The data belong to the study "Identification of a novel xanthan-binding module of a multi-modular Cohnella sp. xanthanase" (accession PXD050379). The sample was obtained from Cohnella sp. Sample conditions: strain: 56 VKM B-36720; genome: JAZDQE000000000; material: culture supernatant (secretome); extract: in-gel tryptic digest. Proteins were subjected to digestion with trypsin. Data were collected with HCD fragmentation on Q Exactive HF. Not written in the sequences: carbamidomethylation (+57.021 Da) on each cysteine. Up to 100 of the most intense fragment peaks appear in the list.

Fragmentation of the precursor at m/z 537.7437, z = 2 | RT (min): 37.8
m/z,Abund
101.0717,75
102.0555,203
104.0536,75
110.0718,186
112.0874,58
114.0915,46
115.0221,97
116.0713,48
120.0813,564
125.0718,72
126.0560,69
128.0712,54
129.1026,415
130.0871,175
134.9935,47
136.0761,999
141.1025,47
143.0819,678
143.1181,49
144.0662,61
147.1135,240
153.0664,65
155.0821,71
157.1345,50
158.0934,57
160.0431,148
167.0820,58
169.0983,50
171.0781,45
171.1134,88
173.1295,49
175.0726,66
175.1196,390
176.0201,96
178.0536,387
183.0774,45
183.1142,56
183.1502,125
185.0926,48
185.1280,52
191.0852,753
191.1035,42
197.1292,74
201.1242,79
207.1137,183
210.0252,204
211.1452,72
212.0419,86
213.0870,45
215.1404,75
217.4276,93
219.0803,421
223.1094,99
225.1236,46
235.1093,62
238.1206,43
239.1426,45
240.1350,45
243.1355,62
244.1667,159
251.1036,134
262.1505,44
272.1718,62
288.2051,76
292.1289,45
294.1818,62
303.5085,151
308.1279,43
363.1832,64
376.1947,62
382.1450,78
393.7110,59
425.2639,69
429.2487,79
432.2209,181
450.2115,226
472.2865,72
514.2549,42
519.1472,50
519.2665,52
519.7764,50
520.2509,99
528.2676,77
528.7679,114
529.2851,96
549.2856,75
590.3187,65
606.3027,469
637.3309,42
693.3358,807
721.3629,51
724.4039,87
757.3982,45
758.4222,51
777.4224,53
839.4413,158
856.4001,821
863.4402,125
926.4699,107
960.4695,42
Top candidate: SMYSGVSGMR (prob. 99%)
Calculated monoisotopic mass: 1073.4634 Da; Precursor mass error: +8.8 ppm; Backbone bonds with an ion: 7 of 9
Peak identities:
104.0536: imm(M)
112.0874: imm(R-NH3)
136.0761: imm(Y)
158.0934: y1-NH3
175.1196: y1
191.0852: a2
219.0803: b2
363.1832: y3
382.1450: b3
450.2115: y4
549.2856: y5
606.3027: y6
693.3358: y7
856.4001: y8